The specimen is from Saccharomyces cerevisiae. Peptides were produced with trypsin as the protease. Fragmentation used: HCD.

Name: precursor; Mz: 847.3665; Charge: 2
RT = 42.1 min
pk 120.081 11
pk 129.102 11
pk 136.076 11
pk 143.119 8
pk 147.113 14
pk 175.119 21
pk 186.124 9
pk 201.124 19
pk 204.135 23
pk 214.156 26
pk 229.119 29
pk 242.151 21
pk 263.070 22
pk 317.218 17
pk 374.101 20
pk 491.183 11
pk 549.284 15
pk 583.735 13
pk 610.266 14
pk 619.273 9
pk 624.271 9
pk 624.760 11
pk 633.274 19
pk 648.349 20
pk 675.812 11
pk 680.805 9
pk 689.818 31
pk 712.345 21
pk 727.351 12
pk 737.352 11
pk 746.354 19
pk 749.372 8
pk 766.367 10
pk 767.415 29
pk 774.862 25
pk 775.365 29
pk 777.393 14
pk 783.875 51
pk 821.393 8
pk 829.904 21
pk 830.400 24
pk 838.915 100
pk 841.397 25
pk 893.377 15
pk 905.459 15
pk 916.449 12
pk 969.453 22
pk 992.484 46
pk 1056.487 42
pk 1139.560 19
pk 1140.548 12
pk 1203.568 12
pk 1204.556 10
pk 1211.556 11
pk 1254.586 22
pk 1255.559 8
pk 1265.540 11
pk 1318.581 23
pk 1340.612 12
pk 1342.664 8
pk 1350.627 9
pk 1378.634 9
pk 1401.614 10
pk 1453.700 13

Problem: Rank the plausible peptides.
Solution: VEM[Oxidation]DFSQEYM[Oxidation]NLR
Estimated confidence: high, 99%

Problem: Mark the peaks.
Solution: 120.081 imm(F) | 136.076 imm(Y) | 175.119 y1 | 201.124 a2 | 229.119 b2 | 491.183 b4 | 549.284 y4 | 648.349 y5-64 | 712.345 y5 | 777.393 y6-64 | 841.397 y6 | 905.459 y7-64 | 969.453 y7 | 992.484 y8-64 | 1056.487 y8 | 1139.560 y9-64 | 1203.568 y9 | 1254.586 y10-64 | 1318.581 y10 | 1401.614 y11-64

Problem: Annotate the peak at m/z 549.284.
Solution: Ion: y4. m/z: 549.284. Corresponds to the last 4 residues (MNLR), charge 1+.

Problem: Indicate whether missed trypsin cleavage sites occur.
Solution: Missed sites: 0.